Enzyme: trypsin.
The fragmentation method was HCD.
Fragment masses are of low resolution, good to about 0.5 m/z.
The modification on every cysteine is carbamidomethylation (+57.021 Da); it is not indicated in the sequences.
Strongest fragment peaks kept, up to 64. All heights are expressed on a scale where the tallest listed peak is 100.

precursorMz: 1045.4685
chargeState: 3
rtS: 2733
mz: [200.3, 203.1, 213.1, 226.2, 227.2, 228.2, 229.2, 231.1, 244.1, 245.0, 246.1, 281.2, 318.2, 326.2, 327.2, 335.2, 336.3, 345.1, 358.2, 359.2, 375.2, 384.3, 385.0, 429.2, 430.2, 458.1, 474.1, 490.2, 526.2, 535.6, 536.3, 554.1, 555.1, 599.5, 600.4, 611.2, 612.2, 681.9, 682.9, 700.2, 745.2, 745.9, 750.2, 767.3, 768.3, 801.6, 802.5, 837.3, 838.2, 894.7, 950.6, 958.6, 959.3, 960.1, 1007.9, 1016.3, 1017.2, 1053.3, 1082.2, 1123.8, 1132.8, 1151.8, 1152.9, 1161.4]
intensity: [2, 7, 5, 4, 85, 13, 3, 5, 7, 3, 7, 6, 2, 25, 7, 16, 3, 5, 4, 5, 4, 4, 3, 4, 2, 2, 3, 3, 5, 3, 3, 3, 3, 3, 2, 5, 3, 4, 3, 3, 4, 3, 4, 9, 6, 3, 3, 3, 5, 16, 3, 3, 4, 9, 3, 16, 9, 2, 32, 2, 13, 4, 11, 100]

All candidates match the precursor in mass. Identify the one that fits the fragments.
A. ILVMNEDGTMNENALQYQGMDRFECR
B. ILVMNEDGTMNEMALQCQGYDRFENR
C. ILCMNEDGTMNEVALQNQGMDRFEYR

ILVMNEDGTMNENALQYQGMDRFECR, listed as A. A count of matched b and y ions gives 15 for A, 6 for B and 2 for C.

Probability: 99%
Peak labels: b2 (227.2) | b3 (326.2) | y2 (335.2) | y4 (611.2) | y5 (767.3) | y14++ (894.7) | b17-H2O++ (960.1) | y16++ (1016.3)